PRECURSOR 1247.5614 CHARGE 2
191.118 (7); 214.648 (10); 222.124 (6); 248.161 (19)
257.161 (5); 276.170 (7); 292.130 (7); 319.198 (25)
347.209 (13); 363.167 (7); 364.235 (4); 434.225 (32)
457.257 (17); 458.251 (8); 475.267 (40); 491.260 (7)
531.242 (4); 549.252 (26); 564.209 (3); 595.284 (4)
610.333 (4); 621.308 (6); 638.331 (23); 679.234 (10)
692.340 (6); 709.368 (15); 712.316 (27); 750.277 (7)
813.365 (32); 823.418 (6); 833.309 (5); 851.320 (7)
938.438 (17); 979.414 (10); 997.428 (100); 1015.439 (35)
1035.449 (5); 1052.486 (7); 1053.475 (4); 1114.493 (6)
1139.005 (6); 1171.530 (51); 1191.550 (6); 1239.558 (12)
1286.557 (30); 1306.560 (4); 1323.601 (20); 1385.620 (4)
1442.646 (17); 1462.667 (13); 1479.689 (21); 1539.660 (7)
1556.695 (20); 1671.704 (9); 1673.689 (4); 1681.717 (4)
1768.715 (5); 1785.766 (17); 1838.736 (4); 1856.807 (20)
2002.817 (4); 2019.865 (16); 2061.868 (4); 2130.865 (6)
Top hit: AFKQYANDNGVDGVW[Oxidation]TYDDATK (strong)
Formula: C110H156N28O39; Matched intensity: 85%; Cleavages seen: 17 of 21; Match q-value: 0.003; Protein: Immunoglobulin G-binding protein G (spg, P06654); Organism: Streptococcus sp.; Stretches of unproven order: A1-K3, G13-V14, T21-K22
Matched peaks:
191.118 (7) a2; 214.648 (10) ?; 222.124 (6) ?; 248.161 (19) y2
257.161 (5) int KQ; 276.170 (7) int FK; 292.130 (7) int QY; 319.198 (25) y3
347.209 (13) b3; 363.167 (7) int QYA; 364.235 (4) ?; 434.225 (32) y4
457.257 (17) b4-H2O; 458.251 (8) ?; 475.267 (40) b4; 491.260 (7) int KQYA
531.242 (4) y5-H2O; 549.252 (26) y5; 564.209 (3) ?; 595.284 (4) ?
610.333 (4) a5; 621.308 (6) b5-NH3; 638.331 (23) b5; 679.234 (10) ?
692.340 (6) b6-NH3; 709.368 (15) b6; 712.316 (27) y6; 750.277 (7) ?
813.365 (32) y7; 823.418 (6) b7; 833.309 (5) ?; 851.320 (7) ?
938.438 (17) b8; 979.414 (10) ?; 997.428 (100) y8-H2O; 1015.439 (35) y8
1035.449 (5) b9-NH3; 1052.486 (7) b9; 1053.475 (4) ?; 1114.493 (6) ?
1139.005 (6) ?; 1171.530 (51) y10; 1191.550 (6) b11-NH3; 1239.558 (12) ?
1286.557 (30) y11; 1306.560 (4) ?; 1323.601 (20) b12; 1385.620 (4) y12
1442.646 (17) y13; 1462.667 (13) b14-NH3; 1479.689 (21) b14; 1539.660 (7) y14-NH3
1556.695 (20) y14; 1671.704 (9) y15; 1673.689 (4) ?; 1681.717 (4) ?
1768.715 (5) ?; 1785.766 (17) y16; 1838.736 (4) ?; 1856.807 (20) y17
2002.817 (4) ?; 2019.865 (16) y18; 2061.868 (4) ?; 2130.865 (6) ?

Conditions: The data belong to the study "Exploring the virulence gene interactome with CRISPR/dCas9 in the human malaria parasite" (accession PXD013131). Organism of origin: Plasmodium falciparum 3D7. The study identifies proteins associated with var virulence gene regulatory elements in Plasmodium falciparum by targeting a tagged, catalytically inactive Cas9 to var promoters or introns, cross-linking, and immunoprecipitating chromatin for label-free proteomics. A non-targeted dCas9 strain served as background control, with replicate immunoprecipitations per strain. Conditions of this sample: strain: 3D7. Digestion was done with trypsin. Spectra from Q Exactive HF-X, fragmentation method HCD.